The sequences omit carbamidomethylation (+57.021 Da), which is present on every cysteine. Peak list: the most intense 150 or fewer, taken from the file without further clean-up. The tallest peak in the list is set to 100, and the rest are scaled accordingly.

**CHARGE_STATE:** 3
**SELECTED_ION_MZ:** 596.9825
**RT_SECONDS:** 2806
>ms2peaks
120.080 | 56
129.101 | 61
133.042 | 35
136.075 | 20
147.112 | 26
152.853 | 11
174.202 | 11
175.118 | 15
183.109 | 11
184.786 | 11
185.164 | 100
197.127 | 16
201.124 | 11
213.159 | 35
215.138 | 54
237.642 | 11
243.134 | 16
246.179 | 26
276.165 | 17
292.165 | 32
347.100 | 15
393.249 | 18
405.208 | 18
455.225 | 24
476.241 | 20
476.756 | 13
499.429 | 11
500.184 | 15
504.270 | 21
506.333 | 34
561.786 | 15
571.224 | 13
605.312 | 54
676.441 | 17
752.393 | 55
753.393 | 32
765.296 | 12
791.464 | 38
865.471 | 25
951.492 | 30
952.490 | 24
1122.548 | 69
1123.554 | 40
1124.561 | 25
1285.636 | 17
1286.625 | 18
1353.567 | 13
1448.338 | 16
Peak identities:
175.118,y1 +R
276.165,y2 +T
405.208,y3 +E
504.270,y4 +V
605.312,y5 +T
752.393,y6 +F
865.471,y7 +L
1122.548,y9 +PC
561.786,y9^2
1285.636,y10 +Y
213.159,b2 +LV
185.164,a2
455.225,internal YKY
120.080,Imm-F
133.042,Imm-C(cam)
136.075,Imm-Y
753.393,y6 iso1
1123.554,y9 iso1
1124.561,y9 iso2
Assignment: LVYKYPCLFTVETR - 99%
Theoretical neutral mass: 1787.9280 Da | Bonds covered: 10 of 13 | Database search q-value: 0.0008 | Protein's organism: Caenorhabditis elegans | Precursor neutral mass: 1787.926 Da | Stretches of unproven order: L1-V2, Y3-K4, P6-C7

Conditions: In terms of species, the sample is from Caenorhabditis elegans. The sample: material: embryos; treatment: heat stress (26 °C); extract: GFP-Trap immunoprecipitation. Digestion enzyme: trypsin. MS instrument: Orbitrap Exploris 480 | fragmentation: HCD.